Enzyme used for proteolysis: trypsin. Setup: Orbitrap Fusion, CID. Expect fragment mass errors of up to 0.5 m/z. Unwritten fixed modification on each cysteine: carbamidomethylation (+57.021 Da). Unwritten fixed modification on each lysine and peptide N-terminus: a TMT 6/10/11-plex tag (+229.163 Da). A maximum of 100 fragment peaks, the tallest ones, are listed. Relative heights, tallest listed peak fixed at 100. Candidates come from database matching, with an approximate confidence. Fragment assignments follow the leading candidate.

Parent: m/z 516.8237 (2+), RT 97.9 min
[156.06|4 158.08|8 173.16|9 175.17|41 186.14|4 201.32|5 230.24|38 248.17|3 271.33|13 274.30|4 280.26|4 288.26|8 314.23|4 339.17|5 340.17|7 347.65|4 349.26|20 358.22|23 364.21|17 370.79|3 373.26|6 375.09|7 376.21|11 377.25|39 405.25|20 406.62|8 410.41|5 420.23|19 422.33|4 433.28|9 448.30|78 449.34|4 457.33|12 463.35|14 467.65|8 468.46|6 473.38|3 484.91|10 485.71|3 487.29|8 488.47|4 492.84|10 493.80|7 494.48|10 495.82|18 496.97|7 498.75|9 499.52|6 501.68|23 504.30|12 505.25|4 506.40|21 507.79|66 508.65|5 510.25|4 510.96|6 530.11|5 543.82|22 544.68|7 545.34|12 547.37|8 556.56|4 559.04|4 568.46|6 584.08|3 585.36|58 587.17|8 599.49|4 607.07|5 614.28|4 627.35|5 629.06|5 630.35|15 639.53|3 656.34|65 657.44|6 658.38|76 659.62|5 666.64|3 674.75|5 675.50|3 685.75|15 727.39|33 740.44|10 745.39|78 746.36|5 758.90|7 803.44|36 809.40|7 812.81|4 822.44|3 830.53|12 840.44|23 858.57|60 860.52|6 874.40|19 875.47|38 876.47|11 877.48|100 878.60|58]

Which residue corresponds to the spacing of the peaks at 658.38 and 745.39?
A residue mass of 87.03, that of serine (S), matches the observed gap of 87.01.

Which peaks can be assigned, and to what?
175.17 → y1 +R
288.26 → y2 +L
585.36 → y5 +PIS
656.34 → y6 +A
377.25 → b1 +F
448.30 → b2 +A
545.34 → b3 +P
658.38 → b4 +I
745.39 → b5 +S
858.57 → b6 +L
158.08 → y1-17
358.22 → y3-17
727.39 → b5-18
840.44 → b6-18
349.26 → a1
420.23 → a2
830.53 → a6
507.79 → p-18^2
449.34 → b2 isotope
657.44 → y6 isotope
746.36 → b5 isotope

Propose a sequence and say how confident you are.
FAPISLR
Estimated confidence: near certain, 99%